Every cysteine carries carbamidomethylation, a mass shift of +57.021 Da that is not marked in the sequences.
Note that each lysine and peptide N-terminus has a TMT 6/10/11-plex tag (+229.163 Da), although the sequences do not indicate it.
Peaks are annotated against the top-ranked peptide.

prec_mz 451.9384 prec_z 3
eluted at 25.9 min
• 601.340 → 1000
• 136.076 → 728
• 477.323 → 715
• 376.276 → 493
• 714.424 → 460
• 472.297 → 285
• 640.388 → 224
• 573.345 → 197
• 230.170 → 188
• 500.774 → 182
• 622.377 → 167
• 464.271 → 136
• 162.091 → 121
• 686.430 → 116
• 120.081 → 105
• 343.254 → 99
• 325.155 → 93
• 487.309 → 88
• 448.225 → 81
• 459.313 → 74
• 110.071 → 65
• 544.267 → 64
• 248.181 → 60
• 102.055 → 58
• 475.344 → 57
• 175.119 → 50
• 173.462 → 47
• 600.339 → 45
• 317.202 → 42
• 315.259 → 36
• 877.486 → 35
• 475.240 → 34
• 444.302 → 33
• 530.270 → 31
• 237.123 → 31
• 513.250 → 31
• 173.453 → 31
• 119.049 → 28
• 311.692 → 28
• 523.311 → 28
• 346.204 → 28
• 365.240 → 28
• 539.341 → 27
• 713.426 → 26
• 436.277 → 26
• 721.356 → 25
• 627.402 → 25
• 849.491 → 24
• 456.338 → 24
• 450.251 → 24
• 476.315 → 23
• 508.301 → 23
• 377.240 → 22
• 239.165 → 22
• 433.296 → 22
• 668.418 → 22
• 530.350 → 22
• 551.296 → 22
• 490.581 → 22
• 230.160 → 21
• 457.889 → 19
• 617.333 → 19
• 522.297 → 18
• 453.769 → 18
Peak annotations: 376.276 [y1], 477.323 [y2], 239.165 [y2^2+], 640.388 [y3], 377.240 [y4^2+], 343.254 [b1], 472.297 [b2], 601.340 [b3], 714.424 [b4], 877.486 [b5], 459.313 [y2-H2O], 230.160 [y2-H2O^2+], 622.377 [y3-H2O], 311.692 [y3-H2O^2+], 315.259 [a1], 444.302 [a2], 573.345 [a3], 686.430 [a4], 849.491 [a5], 102.055 [Imm-E], 136.076 [Imm-Y], 230.170 [whole tag]
Top hit: LEELYTK (prob. 99%)
Modified residues: only the fixed ones
Elemental formula: C57[13C]8H106N10[15N]2O18
Theoretical neutral mass: 1352.7957 Da
Mass error: -1.7 ppm
Bond coverage: 6 of 6
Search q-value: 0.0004
Organism: Homo sapiens
Observed mass: 1352.793 Da

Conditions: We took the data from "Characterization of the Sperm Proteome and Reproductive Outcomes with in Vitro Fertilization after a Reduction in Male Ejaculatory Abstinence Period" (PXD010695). The sample material stems from Homo sapiens. Conditions of this sample: material: sperm from semen; clinical group: normal. Cleaved with trypsin. The peptide ions were fragmented by HCD; the mass spectrometer was Orbitrap Fusion.